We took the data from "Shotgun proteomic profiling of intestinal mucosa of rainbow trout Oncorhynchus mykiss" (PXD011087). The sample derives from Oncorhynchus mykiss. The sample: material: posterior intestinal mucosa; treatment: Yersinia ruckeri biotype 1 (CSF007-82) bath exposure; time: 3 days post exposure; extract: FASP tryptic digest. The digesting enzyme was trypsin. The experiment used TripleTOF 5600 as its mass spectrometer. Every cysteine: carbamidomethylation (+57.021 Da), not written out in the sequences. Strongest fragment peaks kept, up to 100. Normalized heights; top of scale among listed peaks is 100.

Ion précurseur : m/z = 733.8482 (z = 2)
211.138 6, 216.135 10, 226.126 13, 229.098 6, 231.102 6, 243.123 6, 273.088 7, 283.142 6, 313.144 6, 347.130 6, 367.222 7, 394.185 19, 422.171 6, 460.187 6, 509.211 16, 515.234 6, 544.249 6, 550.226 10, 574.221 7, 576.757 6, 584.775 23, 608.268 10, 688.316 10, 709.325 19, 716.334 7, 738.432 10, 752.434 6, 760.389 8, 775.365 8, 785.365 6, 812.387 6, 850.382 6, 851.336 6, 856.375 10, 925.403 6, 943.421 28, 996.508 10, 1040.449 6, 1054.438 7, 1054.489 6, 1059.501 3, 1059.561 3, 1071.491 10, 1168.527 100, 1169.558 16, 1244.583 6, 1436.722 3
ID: ANIPQSFTVDCSK
ID confidence: 99%
Modifications: only the fixed ones; Formula: C62H99N17O22S; Precursor error: -3.6 ppm; Matched intensity: 51%; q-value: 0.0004; Precursor neutral mass: 1465.682 Da; Order not shown by the fragments: A1-I3, C11-K13
What each peak is: 1168.527 (y10), 943.421 (y8), 584.775 (y10(2+)), 394.185 (y3), 709.325 (y6), 509.211 (y4), 216.135 (y2-H2O), 608.268 (y5), 856.375 (y7), 1071.491 (y9), 1054.438 (y9-NH3), 925.403 (y8-H2O)